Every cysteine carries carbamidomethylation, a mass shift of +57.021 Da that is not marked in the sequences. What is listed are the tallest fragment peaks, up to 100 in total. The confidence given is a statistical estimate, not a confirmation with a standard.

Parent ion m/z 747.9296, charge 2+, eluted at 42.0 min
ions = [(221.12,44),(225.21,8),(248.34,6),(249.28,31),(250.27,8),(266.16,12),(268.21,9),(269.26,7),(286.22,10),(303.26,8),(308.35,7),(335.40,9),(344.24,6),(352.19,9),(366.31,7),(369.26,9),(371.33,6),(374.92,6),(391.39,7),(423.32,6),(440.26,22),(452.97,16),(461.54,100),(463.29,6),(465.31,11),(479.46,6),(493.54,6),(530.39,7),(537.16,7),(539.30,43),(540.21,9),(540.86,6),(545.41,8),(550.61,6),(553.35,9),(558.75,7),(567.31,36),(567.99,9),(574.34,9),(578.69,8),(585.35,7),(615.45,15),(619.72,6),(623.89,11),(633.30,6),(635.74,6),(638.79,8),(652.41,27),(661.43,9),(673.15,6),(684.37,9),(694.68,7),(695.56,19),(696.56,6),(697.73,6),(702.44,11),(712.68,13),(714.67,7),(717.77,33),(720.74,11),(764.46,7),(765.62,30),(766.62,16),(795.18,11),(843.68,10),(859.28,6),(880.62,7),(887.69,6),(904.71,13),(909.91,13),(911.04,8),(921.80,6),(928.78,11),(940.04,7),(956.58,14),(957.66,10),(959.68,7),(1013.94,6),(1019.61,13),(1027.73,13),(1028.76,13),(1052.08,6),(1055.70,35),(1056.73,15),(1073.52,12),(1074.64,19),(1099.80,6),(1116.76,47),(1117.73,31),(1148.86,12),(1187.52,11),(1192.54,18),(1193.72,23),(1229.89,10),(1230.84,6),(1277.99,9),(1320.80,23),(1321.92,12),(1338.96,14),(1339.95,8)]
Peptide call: TFLPDRLLVHQR
Est. probability: 0.50
Next best: TFLPDRLIVHQR - 0.50
Mass alone cannot separate the I and L versions.
Measured neutral mass: 1493.845 Da
Peak annotations (first sequence):
221.12	a2
249.28	b2
286.22	y2-NH3
303.26	y2
344.24	b3-H2O
423.32	y3-NH3
440.26	y3
461.54	y7^2
539.30	y4
540.21	y4+i
567.31	y9^2
574.34	b5
623.89	y10^2
652.41	y5
702.44	a6
765.62	y6
766.62	y6+i
956.58	b8
957.66	b8+i
1019.61	y8-NH3
1055.70	b9
1056.73	b9+i
1320.80	b11
1321.92	b11+i

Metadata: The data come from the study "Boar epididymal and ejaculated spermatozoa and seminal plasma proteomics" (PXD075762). Organism: Sus scrofa domesticus. Conditions of this sample: strain: Pietrain; material: epididymal spermatozoa; health: mature fertile; fraction: gel band 18; extract: SDS extraction, SDS-PAGE in-gel tryptic digest. Proteins were subjected to digestion with trypsin. Which instrument and fragmentation? LTQ Orbitrap Velos and CID. Low-resolution MS/MS; allow 0.5 m/z on fragment masses.